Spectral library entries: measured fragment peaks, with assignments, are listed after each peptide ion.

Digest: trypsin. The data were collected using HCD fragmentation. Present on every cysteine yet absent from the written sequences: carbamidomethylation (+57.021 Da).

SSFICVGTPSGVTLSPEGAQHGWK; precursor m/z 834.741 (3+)
m/z 147.112 (I=0.139) (y1)
m/z 171.113 (I=0.127)
m/z 187.144 (I=0.065)
m/z 232.112 (I=0.068)
m/z 234.145 (I=0.407)
m/z 260.107 (I=0.126)
m/z 274.122 (I=0.114)
m/z 286.139 (I=0.250) (internal TPS)
m/z 304.129 (I=0.637) (b3-H2O)
m/z 313.187 (I=0.136)
m/z 322.139 (I=0.383) (b3)
m/z 341.182 (I=0.133) (internal PSGV)
m/z 347.228 (I=0.130)
m/z 390.214 (I=0.155) (y3)
m/z 435.224 (I=0.144) (b4)
m/z 470.742 (I=0.139)
m/z 475.288 (I=0.168)
m/z 481.240 (I=0.063)
m/z 505.246 (I=0.117) (y9^2+)
m/z 505.746 (I=0.126) (y9^2+ M+1)
m/z 506.256 (I=0.130)
m/z 527.273 (I=0.157) (y4)
m/z 586.241 (I=0.063)
m/z 586.329 (I=0.103)
m/z 603.348 (I=0.254)
m/z 706.895 (I=0.184)
m/z 716.433 (I=0.074)
m/z 739.338 (I=0.134)
m/z 740.333 (I=0.150)
m/z 756.352 (I=0.177)
m/z 773.454 (I=0.504)
m/z 783.397 (I=0.244) (y7)
m/z 824.457 (I=0.345)
m/z 825.449 (I=0.063)
m/z 825.914 (I=0.315) (y16^2+)
m/z 826.418 (I=0.472) (y16^2+ M+1)
m/z 841.402 (I=0.136)
m/z 846.434 (I=0.317)
m/z 852.405 (I=0.068)
m/z 864.402 (I=0.125)
m/z 869.437 (I=0.185)
m/z 874.497 (I=0.502)
m/z 895.949 (I=0.068) (y18-H2O^2+)
m/z 904.951 (I=0.187) (y18^2+)
m/z 912.443 (I=0.197) (y8)
m/z 923.446 (I=0.123)
m/z 940.465 (I=0.212)
m/z 955.456 (I=0.074)
m/z 975.540 (I=0.529)
m/z 991.473 (I=0.075) (y9-H2O)
m/z 996.512 (I=0.206)
m/z 1009.486 (I=1.000) (y9)
m/z 1011.500 (I=0.378)
m/z 1050.486 (I=0.069)
m/z 1068.542 (I=0.065)
m/z 1086.576 (I=0.200)
m/z 1096.516 (I=0.613) (y10)
m/z 1103.609 (I=0.211)
m/z 1209.598 (I=0.182) (y11)
m/z 1310.653 (I=0.330) (y12)
m/z 1319.687 (I=0.143)
m/z 1406.732 (I=0.102)
m/z 1650.817 (I=0.230) (y16)
m/z 1652.807 (I=0.132)
Estimated confidence: confident

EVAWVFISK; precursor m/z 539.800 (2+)
m/z 147.112 (I=0.095) (y1)
m/z 156.102 (I=0.088)
m/z 159.078 (I=0.017)
m/z 159.092 (I=0.735) (W immonium)
m/z 170.060 (I=0.031)
m/z 175.119 (I=0.069)
m/z 180.113 (I=0.032)
m/z 183.113 (I=0.482)
m/z 187.087 (I=0.241)
m/z 199.181 (I=0.117)
m/z 201.104 (I=0.032)
m/z 201.123 (I=1.000) (a2)
m/z 201.139 (I=0.021)
m/z 208.108 (I=0.153)
m/z 209.092 (I=0.027)
m/z 211.107 (I=0.128) (b2-H2O)
m/z 216.135 (I=0.116) (y2-H2O)
m/z 219.149 (I=0.075) (internal VF-CO)
m/z 229.118 (I=0.202) (b2)
m/z 230.129 (I=0.175) (internal AW-CO)
m/z 233.165 (I=0.081) (internal FI-CO)
m/z 234.145 (I=0.649) (y2)
m/z 234.163 (I=0.018)
m/z 241.134 (I=0.032)
m/z 243.133 (I=0.017)
m/z 247.144 (I=0.170) (internal VF)
m/z 258.124 (I=0.504) (internal AW)
m/z 258.160 (I=0.121) (internal WV-CO)
m/z 261.159 (I=0.026) (internal FI)
m/z 271.177 (I=0.019)
m/z 282.144 (I=0.063) (b3-H2O)
m/z 286.155 (I=0.129) (internal WV)
m/z 288.202 (I=0.020)
m/z 294.181 (I=0.054)
m/z 300.158 (I=0.017) (b3)
m/z 330.183 (I=0.019) (internal FIS-H2O)
m/z 347.229 (I=0.280) (y3)
m/z 348.193 (I=0.044) (internal FIS)
m/z 357.192 (I=0.275) (internal VAW)
m/z 360.229 (I=0.062) (internal VFI)
m/z 381.714 (I=0.065) (y6-NH3^2+)
m/z 387.272 (I=0.081)
m/z 390.230 (I=0.019) (y6^2+)
m/z 407.265 (I=0.066)
m/z 433.222 (I=0.128) (internal WVF)
m/z 440.228 (I=0.169)
m/z 447.260 (I=0.024) (internal VFIS)
m/z 468.224 (I=0.166) (b4-H2O)
m/z 476.274 (I=0.029)
m/z 477.269 (I=0.017) (y4-NH3)
m/z 494.297 (I=0.641) (y4)
m/z 504.259 (I=0.129) (internal AWVF)
m/z 516.313 (I=0.219)
m/z 531.837 (I=0.733)
m/z 593.366 (I=0.759) (y5)
m/z 618.363 (I=0.020)
m/z 629.397 (I=0.532)
m/z 676.401 (I=0.018)
m/z 742.481 (I=0.216)
m/z 775.467 (I=0.021)
m/z 779.445 (I=0.243) (y6)
m/z 801.485 (I=0.023)
m/z 850.479 (I=0.361) (y7)
m/z 855.565 (I=0.332)
Estimated confidence: confident

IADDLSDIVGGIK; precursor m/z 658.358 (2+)
m/z 147.112 (I=0.112) (y1)
m/z 157.134 (I=0.604) (a2)
m/z 158.093 (I=0.025)
m/z 159.092 (I=0.025)
m/z 175.119 (I=0.025)
m/z 185.129 (I=0.490) (b2)
m/z 185.165 (I=0.031) (internal IV-CO)
m/z 187.071 (I=0.068) (internal AD)
m/z 200.139 (I=0.066)
m/z 201.123 (I=0.098) (internal LS)
m/z 213.159 (I=0.022) (internal IV)
m/z 214.118 (I=0.024) (internal VGG)
m/z 228.135 (I=0.039) (internal GGI)
m/z 229.118 (I=0.071) (internal DL)
m/z 231.061 (I=0.032) (internal DD)
m/z 253.191 (I=0.027)
m/z 260.197 (I=0.033) (y2)
m/z 298.140 (I=0.033) (internal DLS-H2O)
m/z 299.209 (I=0.028) (y3-H2O)
m/z 300.154 (I=0.164) (b3)
m/z 302.098 (I=0.332) (internal ADD)
m/z 308.173 (I=0.021)
m/z 316.150 (I=0.155) (internal DLS)
m/z 317.219 (I=0.068) (y3)
m/z 344.145 (I=0.103) (internal DDL)
m/z 369.178 (I=0.025)
m/z 374.240 (I=0.625) (y4)
m/z 387.189 (I=0.115) (a4)
m/z 397.171 (I=0.035) (b4-H2O)
m/z 413.167 (I=0.026)
m/z 415.181 (I=0.275) (b4)
m/z 431.180 (I=0.099) (internal DDLS)
m/z 473.309 (I=0.314) (y5)
m/z 483.244 (I=0.025)
m/z 489.245 (I=0.022)
m/z 500.270 (I=0.075) (y10-NH3^2+)
m/z 528.194 (I=0.037)
m/z 529.264 (I=0.038)
m/z 544.266 (I=0.022)
m/z 546.197 (I=0.034)
m/z 546.267 (I=0.111)
m/z 586.393 (I=0.241) (y6)
m/z 610.263 (I=0.099)
m/z 617.243 (I=0.025)
m/z 619.335 (I=0.108)
m/z 701.422 (I=0.288) (y7)
m/z 712.322 (I=0.033) (b7-H2O)
m/z 730.321 (I=0.034) (b7)
m/z 740.363 (I=0.023)
m/z 758.429 (I=0.024)
m/z 788.452 (I=1.000) (y8)
m/z 829.394 (I=0.026)
m/z 863.464 (I=0.041)
m/z 883.530 (I=0.033) (y9-H2O)
m/z 901.534 (I=0.347) (y9)
m/z 962.508 (I=0.023)
m/z 976.548 (I=0.072)
m/z 1016.568 (I=0.312) (y10)
m/z 1109.565 (I=0.034)
m/z 1113.581 (I=0.073) (y11-H2O)
m/z 1131.589 (I=0.887) (y11)
m/z 1138.659 (I=0.024)
m/z 1184.627 (I=0.032) (y12-H2O)
m/z 1202.624 (I=0.644) (y12)
Estimated confidence: confident

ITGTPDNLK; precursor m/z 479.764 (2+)
m/z 142.122 (I=0.180)
m/z 143.081 (I=0.027)
m/z 143.117 (I=0.026)
m/z 147.112 (I=0.110) (y1)
m/z 152.106 (I=0.032)
m/z 169.133 (I=0.020)
m/z 171.112 (I=0.024) (internal TP-CO)
m/z 173.129 (I=0.021)
m/z 177.101 (I=0.030)
m/z 187.143 (I=0.362) (a2)
m/z 197.127 (I=0.029) (b2-H2O)
m/z 199.107 (I=0.026) (internal TP)
m/z 200.102 (I=0.023)
m/z 213.087 (I=0.023) (internal PD)
m/z 215.120 (I=0.044)
m/z 215.138 (I=0.223) (b2)
m/z 227.101 (I=0.186)
m/z 230.149 (I=0.018)
m/z 243.116 (I=0.060)
m/z 248.160 (I=0.083)
m/z 254.150 (I=0.063) (b3-H2O)
m/z 260.142 (I=0.070)
m/z 260.197 (I=0.017) (y2)
m/z 293.664 (I=0.048) (y5^2+)
m/z 304.160 (I=0.133)
m/z 327.128 (I=0.165) (internal PDN)
m/z 335.180 (I=0.030) (y6-H2O^2+)
m/z 340.186 (I=0.358)
m/z 343.233 (I=0.019)
m/z 350.713 (I=0.098)
m/z 357.212 (I=0.017) (y3-NH3)
m/z 361.242 (I=0.128)
m/z 363.693 (I=0.018) (y7-H2O^2+)
m/z 374.240 (I=0.092) (y3)
m/z 412.217 (I=0.057)
m/z 414.214 (I=0.025) (y8-H2O^2+)
m/z 414.763 (I=0.051)
m/z 419.190 (I=0.022)
m/z 425.275 (I=0.032)
m/z 440.212 (I=0.064) (internal PDNL)
m/z 453.269 (I=0.151)
m/z 456.320 (I=0.017)
m/z 474.328 (I=0.137)
m/z 489.269 (I=0.019) (y4)
m/z 536.306 (I=0.023)
m/z 554.317 (I=0.031)
m/z 569.294 (I=0.093) (y5-NH3)
m/z 580.274 (I=0.031)
m/z 581.263 (I=0.031)
m/z 586.317 (I=0.553) (y5)
m/z 598.285 (I=0.027)
m/z 603.377 (I=0.051)
m/z 629.284 (I=0.026)
m/z 646.311 (I=0.143)
m/z 682.414 (I=0.029)
m/z 687.369 (I=0.068) (y6)
m/z 699.342 (I=0.024) (b7)
m/z 700.422 (I=1.000)
m/z 726.379 (I=0.146) (y7-H2O)
m/z 744.387 (I=0.435) (y7)
m/z 756.539 (I=0.020)
m/z 816.426 (I=0.059)
m/z 827.423 (I=0.102) (y8-H2O)
m/z 845.435 (I=0.409) (y8)
Estimated confidence: confident